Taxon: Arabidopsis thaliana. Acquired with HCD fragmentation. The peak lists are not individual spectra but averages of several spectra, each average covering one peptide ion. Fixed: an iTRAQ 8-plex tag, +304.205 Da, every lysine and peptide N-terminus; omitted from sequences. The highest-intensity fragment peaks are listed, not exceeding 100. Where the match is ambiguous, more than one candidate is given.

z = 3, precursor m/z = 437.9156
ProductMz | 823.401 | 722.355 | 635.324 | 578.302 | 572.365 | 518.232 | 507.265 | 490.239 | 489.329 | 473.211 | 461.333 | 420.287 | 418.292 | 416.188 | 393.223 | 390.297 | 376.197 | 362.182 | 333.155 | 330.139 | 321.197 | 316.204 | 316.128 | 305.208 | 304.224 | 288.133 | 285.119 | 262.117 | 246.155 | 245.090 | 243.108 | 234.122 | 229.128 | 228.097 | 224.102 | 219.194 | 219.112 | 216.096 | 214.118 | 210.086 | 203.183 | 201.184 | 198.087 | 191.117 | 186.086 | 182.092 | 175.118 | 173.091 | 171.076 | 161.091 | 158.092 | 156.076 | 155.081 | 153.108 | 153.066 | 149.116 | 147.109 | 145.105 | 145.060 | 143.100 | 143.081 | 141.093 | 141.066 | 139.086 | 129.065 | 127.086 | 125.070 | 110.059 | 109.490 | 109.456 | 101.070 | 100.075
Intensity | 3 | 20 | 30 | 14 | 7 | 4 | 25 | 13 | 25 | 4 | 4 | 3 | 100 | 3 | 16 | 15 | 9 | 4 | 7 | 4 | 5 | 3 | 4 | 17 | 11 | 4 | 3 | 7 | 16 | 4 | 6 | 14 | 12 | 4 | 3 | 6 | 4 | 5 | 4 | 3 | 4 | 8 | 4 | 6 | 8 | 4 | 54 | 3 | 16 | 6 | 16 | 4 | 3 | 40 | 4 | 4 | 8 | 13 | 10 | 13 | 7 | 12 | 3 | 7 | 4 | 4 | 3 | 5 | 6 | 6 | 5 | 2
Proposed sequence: LATSGANFAR
P(correct): 0.99
Alternative assignments: none in contention
PTMs: only the fixed ones; Elemental formula: C50[13C]7H94N17[15N]O17; Intensity explained: 66%; Cleavages seen: 9 of 9; Protein match: Photosystem I reaction center subunit N, chloroplastic (PSAN, P49107); Position in protein: 108-117; Organism: Arabidopsis thaliana; Order taken from the database: none
What each peak is:
y1 175.118
y2 246.155
y3 393.223
y4 507.265
y5 578.302
y6 635.324
y7 722.355
y8 823.401
b1 418.292
b2 489.329
y1-NH3 158.092
y2-NH3 229.128
y3-NH3 376.197
y4-NH3 490.239
b3-H2O 572.365
a1 390.297
a2 461.333
internal GA-CO 101.070
internal GA 129.065
internal SG 145.060
internal AT-H2O 155.081
internal AT 173.091
internal AN 186.086
internal FA-CO 191.117
internal SGA-H2O 198.087
internal SGA 216.096
internal FA 219.112
internal NF-CO 234.122
internal GAN 243.108
internal NF 262.117
internal SGAN 330.139
internal ANF 333.155
intact tag 305.208